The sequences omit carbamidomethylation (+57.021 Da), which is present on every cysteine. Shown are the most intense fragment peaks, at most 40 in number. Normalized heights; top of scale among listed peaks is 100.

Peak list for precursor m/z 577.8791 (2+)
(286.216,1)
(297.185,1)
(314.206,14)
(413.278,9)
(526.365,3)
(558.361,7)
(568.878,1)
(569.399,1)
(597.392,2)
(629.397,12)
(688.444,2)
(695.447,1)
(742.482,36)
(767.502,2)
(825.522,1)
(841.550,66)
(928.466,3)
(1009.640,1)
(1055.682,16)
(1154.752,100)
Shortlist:
- VK(hib)VIAGIGLAK [probable, 90%]
Mods: hydroxyisobutyrylation on K2
Chemical formula: C54H99N13O14
Calculated mass: 1153.7434 Da
Precursor mass error: +0.2 ppm
Intensity explained: 97%
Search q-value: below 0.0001
Source protein: E3 ubiquitin-protein ligase NEDD4 (Nedd4, P46935)
Neutral mass: 1153.744 Da
Order taken from the database: G6-I7, G8-K11
Marked peaks: y6 = 558.36; y7 = 629.40; y8 = 742.48; y9 = 841.55; y10 = 1055.68; b2 = 314.21; b3 = 413.28; b4 = 526.37; b5 = 597.39; b7 = 767.50; a2 = 286.22; a5 = 569.40; parent-H2O(2+) = 568.88; parent = 1154.75

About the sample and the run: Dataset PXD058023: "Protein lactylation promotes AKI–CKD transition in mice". Species sampled: Mus musculus. Experimental condition: material: kidney. Digestion of the proteins employed trypsin. The spectra were recorded on timsTOF Pro. Fragment m/z values are singly charged equivalents where a charge could be assigned, and as recorded otherwise.